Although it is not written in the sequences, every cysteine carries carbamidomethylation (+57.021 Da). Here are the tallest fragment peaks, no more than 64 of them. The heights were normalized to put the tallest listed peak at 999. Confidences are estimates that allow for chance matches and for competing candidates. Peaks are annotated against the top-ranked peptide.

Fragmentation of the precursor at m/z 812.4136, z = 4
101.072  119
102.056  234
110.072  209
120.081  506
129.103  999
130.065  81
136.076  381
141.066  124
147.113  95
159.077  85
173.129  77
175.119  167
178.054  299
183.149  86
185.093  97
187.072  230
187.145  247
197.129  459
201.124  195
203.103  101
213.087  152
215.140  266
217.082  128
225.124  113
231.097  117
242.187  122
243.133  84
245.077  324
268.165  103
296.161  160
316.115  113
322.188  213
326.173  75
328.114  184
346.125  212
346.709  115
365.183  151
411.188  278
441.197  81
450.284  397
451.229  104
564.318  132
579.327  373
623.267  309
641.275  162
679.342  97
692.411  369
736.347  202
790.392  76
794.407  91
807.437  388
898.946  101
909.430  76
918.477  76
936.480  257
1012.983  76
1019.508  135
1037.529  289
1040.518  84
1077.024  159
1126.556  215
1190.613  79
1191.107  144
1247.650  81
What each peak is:
101.07: Q immonium
102.06: E immonium
120.08: F immonium
129.10: y_1-H2O
147.11: y_1
159.08: AD-CO internal
173.13: SL-CO internal
187.07: AD internal
187.15: TL-CO internal
197.13: a_2
201.12: SL internal
203.10: ET-CO internal
213.09: ET-H2O internal
215.14: TL internal
217.08: DE-CO internal
225.12: b_2
231.10: ET internal
242.19: LK internal
243.13: LE internal
245.08: DE internal
268.17: a_3
296.16: b_3
316.12: ADE internal
328.11: DET-H2O internal
346.13: DET internal
346.71: y_5++
411.19: b_4
450.28: y_3
579.33: y_4
623.27: b_6-H2O
641.28: b_6
692.41: y_5
736.35: b_7-H2O
807.44: y_6
918.48: y_7-H2O
936.48: y_7
1019.51: y_16++
1037.53: y_8
1077.02: y_17++
1126.56: y_18++
1190.61: y_19++
1191.11: y_19++ M+1
Candidate: (pyro)-QLADETLLKVDLENRCQSLTEDLEFRK
How sure: 0.99
Close rivals: none found
Modified residues: cyclisation to pyroglutamate on the N-terminus | Elemental formula: C139H228N38O49S | Calculated monoisotopic mass: 3245.6238 Da | Mass error: +0.5 ppm | Bonds covered: 15 of 26 | Protein match: Lamin-B1 (LMNB1, P20700) | Location: 183-209 | Protein's organism: Homo sapiens

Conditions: The sample under study is from Homo sapiens. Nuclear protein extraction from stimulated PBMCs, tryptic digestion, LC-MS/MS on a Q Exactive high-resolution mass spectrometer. Conditions of this sample: material: peripheral blood mononuclear cells; treatment: inflammatory stimulation; extract: nuclear proteins; method: Q Exactive LC-MS/MS. The peptides come from proteins digested with trypsin. MS2 fragmentation method: HCD.